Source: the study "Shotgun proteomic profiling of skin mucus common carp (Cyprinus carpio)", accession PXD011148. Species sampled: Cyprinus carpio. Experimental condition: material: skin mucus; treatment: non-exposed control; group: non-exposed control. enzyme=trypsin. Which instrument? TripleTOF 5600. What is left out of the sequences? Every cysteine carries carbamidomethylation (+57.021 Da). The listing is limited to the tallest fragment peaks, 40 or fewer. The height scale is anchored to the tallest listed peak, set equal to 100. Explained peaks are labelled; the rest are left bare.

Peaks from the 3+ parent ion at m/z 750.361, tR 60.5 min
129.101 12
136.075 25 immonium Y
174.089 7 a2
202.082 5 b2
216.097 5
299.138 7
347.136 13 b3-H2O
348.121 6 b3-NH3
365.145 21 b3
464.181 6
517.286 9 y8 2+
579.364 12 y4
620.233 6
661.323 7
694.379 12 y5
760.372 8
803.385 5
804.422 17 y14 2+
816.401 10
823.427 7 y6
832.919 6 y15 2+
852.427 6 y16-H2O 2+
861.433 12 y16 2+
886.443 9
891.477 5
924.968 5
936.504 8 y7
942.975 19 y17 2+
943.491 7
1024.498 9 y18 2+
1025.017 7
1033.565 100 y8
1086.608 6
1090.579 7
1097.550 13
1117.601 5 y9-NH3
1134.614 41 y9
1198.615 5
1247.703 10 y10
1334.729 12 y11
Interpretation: NSYYGGDSASITPLEDLYKR (near certain)
Modified residues: none | Intensity explained: 74% | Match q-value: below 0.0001 | Precursor neutral mass: 2248.061 Da | Order taken from the database: N1-S2, D7-A9, L17-R20